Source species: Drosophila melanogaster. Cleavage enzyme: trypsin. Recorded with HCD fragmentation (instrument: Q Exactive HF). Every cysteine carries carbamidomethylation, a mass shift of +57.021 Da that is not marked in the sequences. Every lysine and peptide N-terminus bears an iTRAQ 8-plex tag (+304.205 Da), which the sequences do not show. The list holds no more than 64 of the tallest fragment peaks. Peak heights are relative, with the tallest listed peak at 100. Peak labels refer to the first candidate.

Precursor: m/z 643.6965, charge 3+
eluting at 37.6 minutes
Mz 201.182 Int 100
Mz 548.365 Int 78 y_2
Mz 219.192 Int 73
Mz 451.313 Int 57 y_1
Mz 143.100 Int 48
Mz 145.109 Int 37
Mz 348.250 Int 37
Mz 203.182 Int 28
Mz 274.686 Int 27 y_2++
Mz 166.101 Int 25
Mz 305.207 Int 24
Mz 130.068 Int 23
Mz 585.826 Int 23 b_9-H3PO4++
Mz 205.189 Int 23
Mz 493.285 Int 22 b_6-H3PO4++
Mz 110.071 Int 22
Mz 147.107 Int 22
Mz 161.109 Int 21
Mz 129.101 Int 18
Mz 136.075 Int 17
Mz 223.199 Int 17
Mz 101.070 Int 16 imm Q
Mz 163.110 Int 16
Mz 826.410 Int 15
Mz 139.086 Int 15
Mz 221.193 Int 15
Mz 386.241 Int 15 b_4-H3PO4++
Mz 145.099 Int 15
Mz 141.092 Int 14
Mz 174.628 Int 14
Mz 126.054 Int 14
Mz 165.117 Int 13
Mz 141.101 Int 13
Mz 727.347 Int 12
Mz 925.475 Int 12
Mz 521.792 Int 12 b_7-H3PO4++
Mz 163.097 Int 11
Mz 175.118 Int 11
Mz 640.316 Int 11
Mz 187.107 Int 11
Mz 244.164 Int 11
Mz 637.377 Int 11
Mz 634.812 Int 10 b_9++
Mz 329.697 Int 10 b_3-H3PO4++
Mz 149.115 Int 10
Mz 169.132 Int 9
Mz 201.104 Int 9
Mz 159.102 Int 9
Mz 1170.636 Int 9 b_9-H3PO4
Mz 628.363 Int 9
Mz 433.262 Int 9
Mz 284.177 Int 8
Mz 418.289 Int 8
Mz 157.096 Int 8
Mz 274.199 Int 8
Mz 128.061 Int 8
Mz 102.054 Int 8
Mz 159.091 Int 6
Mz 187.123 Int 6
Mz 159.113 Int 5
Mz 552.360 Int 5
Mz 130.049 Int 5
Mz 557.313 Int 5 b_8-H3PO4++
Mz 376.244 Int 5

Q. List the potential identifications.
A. QRS[Phospho]LVDGAGLPK
ID confidence: 0.99
Competing matches: none close

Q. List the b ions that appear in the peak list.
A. b9.